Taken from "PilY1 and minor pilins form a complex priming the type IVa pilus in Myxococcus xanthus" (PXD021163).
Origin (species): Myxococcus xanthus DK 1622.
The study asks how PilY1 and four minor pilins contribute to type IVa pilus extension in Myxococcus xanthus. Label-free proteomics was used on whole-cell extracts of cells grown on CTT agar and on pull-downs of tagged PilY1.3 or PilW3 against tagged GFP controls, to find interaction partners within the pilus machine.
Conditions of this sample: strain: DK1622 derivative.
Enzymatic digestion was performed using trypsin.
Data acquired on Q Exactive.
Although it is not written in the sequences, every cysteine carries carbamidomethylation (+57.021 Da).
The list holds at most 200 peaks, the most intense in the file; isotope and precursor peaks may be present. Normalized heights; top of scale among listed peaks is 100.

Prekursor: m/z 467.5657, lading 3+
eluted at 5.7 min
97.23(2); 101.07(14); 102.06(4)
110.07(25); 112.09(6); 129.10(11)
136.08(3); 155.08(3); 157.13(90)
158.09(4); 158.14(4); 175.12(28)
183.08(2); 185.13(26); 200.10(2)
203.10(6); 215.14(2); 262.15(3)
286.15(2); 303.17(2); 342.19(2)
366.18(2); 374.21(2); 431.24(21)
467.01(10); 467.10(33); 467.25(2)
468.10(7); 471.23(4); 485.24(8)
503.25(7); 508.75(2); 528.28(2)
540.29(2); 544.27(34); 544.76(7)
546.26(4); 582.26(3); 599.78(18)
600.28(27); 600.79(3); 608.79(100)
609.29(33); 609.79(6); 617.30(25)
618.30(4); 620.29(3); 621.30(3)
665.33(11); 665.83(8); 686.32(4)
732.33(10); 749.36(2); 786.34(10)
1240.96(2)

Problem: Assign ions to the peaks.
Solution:
y1	175.12
y2	303.17
y3	431.24
y4	546.26
y5	617.30
y6	732.33
y8²⁺	508.75
y9²⁺	544.27
y10²⁺	608.79
y11²⁺	665.33
b2	185.13
y1-NH3	158.09
y2-NH3	286.15
y5-NH3	600.28
y10-H2O²⁺	599.78
a2	157.13
internal-AQ	200.10
internal-AQRD	471.23
internal-EAQR	485.24
Q immonium	101.07
E immonium	102.06
R-NH3 immonium	112.09
a2 iso1	158.14
y9²⁺ iso1	544.76
y10²⁺ iso1	609.29
y10²⁺ iso2	609.79
y5 iso1	618.30
y11²⁺ iso1	665.83

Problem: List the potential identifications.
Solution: ALEAQRDADQQR
Reliability: high, 99%

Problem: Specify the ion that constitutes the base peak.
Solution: The peak at m/z 608.79 belongs to y10²⁺, i.e. the last 10 residues (EAQRDADQQR), charge 2+.